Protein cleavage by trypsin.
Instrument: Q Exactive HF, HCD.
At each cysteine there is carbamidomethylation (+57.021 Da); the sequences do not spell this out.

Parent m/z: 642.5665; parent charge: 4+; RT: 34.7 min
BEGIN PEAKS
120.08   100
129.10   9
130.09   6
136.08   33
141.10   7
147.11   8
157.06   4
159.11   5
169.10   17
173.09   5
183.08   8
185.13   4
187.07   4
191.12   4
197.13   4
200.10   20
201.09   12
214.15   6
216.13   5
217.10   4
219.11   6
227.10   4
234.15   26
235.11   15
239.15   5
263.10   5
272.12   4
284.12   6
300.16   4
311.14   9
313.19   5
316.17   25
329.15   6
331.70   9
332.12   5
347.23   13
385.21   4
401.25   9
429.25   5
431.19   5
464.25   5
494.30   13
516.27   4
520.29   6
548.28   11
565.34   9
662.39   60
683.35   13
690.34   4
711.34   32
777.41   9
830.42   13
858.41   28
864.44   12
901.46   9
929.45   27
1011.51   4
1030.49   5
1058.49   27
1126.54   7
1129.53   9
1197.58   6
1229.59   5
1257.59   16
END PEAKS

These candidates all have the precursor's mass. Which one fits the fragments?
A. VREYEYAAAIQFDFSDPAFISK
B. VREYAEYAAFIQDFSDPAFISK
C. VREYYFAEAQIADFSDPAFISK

Chosen: C (VREYYFAEAQIADFSDPAFISK).

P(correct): 99%
Explained peaks: 120.08 [b2-NH3^2] | 129.10 [y1-H2O] | 130.09 [y1-NH3] | 136.08 [immonium Y] | 141.10 [int PA-CO] | 147.11 [y1] | 169.10 [int PA] | 173.09 [int AE-CO] | 183.08 [int AE-H2O] | 185.13 [int IA] | 187.07 [int AD] | 191.12 [int FA-CO] | 200.10 [int AQ] | 201.09 [int AE] | 216.13 [y2-H2O] | 217.10 [int FS-H2O] | 219.11 [int FA] | 234.15 [y2] | 235.11 [int FS] | 239.15 [b2-NH3] | 263.10 [int DF] | 272.12 [int AEA] | 284.12 [int DPA] | 300.16 [int IAD] | 311.14 [int EAQ-H2O] | 313.19 [int AQI] | 316.17 [int PAF] | 329.15 [int EAQ] | 331.70 [y6^2] | 347.23 [y3] | 385.21 [b3] | 429.25 [int PAFI] | 431.19 [int DPAF] | 494.30 [y4] | 520.29 [a4] | 548.28 [b4] | 565.34 [y5] | 662.39 [y6] | 683.35 [a5] | 711.34 [b5] | 777.41 [y7] | 830.42 [a6] | 858.41 [b6] | 864.44 [y8] | 901.46 [a7] | 929.45 [b7] | 1011.51 [y9] | 1058.49 [b8] | 1126.54 [y10] | 1129.53 [b9] | 1197.58 [y11] | 1229.59 [a10] | 1257.59 [b10]